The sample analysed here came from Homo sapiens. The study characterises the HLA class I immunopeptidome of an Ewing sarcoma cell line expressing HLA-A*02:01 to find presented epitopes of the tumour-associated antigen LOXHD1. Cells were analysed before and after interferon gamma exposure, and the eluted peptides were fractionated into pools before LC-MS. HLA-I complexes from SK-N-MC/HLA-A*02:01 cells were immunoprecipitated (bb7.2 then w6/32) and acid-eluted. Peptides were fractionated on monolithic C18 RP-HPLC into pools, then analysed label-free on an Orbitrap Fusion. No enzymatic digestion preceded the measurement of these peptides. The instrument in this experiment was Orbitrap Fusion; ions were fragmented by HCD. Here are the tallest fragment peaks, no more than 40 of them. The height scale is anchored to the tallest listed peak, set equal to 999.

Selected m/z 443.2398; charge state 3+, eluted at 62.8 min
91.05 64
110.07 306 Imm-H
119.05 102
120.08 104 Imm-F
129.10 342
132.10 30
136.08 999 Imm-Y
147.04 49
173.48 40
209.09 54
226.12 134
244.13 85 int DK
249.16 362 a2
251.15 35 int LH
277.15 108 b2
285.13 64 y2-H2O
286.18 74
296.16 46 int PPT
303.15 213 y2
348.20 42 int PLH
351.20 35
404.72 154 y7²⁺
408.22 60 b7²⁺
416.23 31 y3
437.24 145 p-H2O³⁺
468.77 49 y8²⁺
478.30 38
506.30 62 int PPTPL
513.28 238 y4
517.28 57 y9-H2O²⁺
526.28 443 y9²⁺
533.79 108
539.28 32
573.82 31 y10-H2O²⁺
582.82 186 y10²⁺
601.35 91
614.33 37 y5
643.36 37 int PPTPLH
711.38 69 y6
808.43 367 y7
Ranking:
* YLDKPPTPLHF (firm)
Formula: C65H94N14O16
Precursor mass error: +0.3 ppm
Bonds covered: 9 of 10
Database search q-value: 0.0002
Protein match: Bifunctional peptidase and (3S)-lysyl hydroxylase JMJD7 (JMJD7, P0C870)
Protein positions: 31-41
Precursor neutral mass: 1326.698 Da